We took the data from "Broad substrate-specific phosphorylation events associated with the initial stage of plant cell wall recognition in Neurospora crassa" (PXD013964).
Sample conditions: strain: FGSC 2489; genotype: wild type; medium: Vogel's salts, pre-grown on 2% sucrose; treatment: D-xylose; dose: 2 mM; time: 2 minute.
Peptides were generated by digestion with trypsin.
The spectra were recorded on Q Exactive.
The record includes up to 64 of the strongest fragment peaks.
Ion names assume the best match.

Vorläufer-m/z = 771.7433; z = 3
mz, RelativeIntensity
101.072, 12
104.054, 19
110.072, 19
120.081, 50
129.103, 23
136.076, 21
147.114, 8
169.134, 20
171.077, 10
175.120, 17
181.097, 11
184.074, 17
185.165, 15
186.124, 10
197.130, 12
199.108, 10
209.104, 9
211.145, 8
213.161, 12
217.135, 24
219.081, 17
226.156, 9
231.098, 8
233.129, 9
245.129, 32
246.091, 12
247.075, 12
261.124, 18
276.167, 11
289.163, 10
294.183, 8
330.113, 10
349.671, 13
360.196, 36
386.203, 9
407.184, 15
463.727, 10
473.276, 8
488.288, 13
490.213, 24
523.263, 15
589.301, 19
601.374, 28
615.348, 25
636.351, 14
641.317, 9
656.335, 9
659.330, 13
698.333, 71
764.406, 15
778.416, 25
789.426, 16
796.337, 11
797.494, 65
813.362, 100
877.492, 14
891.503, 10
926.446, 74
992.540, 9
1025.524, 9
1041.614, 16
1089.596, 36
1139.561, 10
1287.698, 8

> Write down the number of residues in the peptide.
20 amino acid residues.

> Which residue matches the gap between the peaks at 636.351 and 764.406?
That is a gap of 128.055, so it matches glutamine (Q) (residue mass 128.059).

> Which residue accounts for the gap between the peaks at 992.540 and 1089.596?
The residue matching the gap of 97.056 is proline (P), residue mass 97.053.

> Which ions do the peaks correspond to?
* 101.072 = imm Q
* 110.072 = imm H
* 120.081 = imm F
* 136.076 = imm Y
* 175.120 = y1
* 209.104 = b2
* 276.167 = y2
* 523.263 = b5
* 615.348 = y5
* 636.351 = b6
* 764.406 = b7
* 778.416 = y6
* 877.492 = b8
* 891.503 = y7
* 992.540 = y8
* 1089.596 = y9

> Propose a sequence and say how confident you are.
AHSVQIQLFEAPTIYPLETR 0.99

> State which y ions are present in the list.
y1, y2, y5, y6, y7, y8 and y9.

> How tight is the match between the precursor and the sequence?
Calc. m/z 771.7461, error -3.6 ppm.

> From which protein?
Nucleoporin Pom152 (NCU10747, A7UWA2), residues 1073 to 1092.

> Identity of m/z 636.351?
m/z 636.351 is assigned as b6, that is, the first 6 residues (AHSVQI), charge 1+.